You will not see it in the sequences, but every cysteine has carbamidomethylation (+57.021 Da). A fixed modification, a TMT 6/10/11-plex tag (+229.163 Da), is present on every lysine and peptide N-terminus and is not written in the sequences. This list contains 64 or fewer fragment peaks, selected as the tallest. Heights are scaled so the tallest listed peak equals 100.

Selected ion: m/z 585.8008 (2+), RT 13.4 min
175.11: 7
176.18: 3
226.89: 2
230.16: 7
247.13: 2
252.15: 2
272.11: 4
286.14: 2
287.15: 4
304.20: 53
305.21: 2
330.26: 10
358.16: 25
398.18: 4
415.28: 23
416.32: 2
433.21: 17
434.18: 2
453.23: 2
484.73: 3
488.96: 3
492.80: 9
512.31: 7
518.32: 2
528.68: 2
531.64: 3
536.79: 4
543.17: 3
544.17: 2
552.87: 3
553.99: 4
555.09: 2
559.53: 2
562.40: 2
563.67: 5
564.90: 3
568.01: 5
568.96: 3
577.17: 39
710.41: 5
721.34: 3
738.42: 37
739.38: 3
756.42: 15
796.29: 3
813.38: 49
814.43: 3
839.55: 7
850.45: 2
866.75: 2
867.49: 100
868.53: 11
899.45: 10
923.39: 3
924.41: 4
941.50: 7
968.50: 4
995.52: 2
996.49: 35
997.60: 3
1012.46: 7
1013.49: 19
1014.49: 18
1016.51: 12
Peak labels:
| m/z | ion |
|---|---|
| 175.11 | y1 |
| 286.14 | y2-H2O |
| 287.15 | y2-NH3 |
| 304.20 | y2 |
| 330.26 | a1 |
| 358.16 | b1 |
| 415.28 | b2 |
| 416.32 | b2 13C |
| 433.21 | y3 |
| 434.18 | y3 13C |
| 512.31 | b3 |
| 562.40 | y4 |
| 577.17 | precursor-H2O^2 |
| 710.41 | a5 |
| 721.34 | b5-NH3 |
| 738.42 | b5 |
| 756.42 | y6 |
| 796.29 | y7-NH3 |
| 813.38 | y7 |
| 814.43 | y7 13C |
| 850.45 | b6-NH3 |
| 867.49 | b6 |
| 868.53 | b6 13C |
| 968.50 | a7 |
| 996.49 | b7 |
| 997.60 | b7 13C |
Best candidate: QGPPEEER
Estimated confidence: almost certain
Modifications: only the fixed ones; Molecular formula: C46[13C]4H80N13[15N]O18; Mass error: -0.8 ppm; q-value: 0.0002; Organism: Homo sapiens; Measured neutral mass: 1169.587 Da; Order not fixed by the main ion series: none

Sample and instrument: organism=Homo sapiens. Experimental condition: fraction: 2. Digestion enzyme: trypsin. The spectra come from Orbitrap Fusion Lumos, and fragmentation was by CID. Fragments were measured at unit resolution, so match them within 0.5 m/z.